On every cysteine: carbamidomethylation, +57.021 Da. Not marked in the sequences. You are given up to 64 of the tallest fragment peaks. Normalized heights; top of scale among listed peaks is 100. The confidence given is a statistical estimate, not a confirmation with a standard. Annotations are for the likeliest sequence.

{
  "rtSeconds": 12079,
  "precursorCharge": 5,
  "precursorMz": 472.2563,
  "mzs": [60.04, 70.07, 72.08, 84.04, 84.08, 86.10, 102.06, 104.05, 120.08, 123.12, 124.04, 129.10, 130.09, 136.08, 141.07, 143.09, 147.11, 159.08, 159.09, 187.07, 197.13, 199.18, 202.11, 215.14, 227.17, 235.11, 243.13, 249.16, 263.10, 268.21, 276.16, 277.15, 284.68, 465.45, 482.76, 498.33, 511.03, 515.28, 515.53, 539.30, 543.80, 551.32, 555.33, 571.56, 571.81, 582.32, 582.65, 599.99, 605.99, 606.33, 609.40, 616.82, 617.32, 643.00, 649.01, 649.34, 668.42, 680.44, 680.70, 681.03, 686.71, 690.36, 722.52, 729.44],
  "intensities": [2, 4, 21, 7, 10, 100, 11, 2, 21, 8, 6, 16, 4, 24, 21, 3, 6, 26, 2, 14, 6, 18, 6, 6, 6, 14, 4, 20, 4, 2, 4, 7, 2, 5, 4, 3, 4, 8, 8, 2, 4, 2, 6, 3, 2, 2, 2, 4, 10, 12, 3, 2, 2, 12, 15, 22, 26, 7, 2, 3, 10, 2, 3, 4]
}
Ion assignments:
* 147.11 = y1
* 276.16 = y2
* 551.32 = y4
* 616.82 = y10^2+
* 582.32 = y14^3+
* 605.99 = y15^3+
* 649.01 = y16^3+
* 686.71 = y17^3+
* 187.07 = b2
* 129.10 = y1-18
* 130.09 = y1-17
* 159.08 = a2
* 60.04 = imm S
* 84.04 = imm E-18
* 84.08 = imm K-17
* 86.10 = imm L/I
* 102.06 = imm E
* 120.08 = imm F
* 582.65 = y14^3+ iso1
* 606.33 = y15^3+ iso1
* 617.32 = y10^2+ iso1
* 649.34 = y16^3+ iso1
Suggested sequence: GELLEAIKRDFGSFDKFKEK
Certainty: probable, 90%
Modified residues: none | Formula: C108H169N27O32 | Calculated monoisotopic mass: 2356.2427 Da | Precursor error: +1.0 ppm | Explained intensity: 50% | Cleavages seen: 9 of 19 | Protein: Superoxide dismutase [Mn], mitochondrial (SOD2, P04179) | Organism: Homo sapiens

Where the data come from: Organism(s): Homo sapiens. Conditions of this sample: strain: U2OS; material: cells; method: SILAC labelling, Q Exactive. Protease: trypsin. Peptides were fragmented with HCD.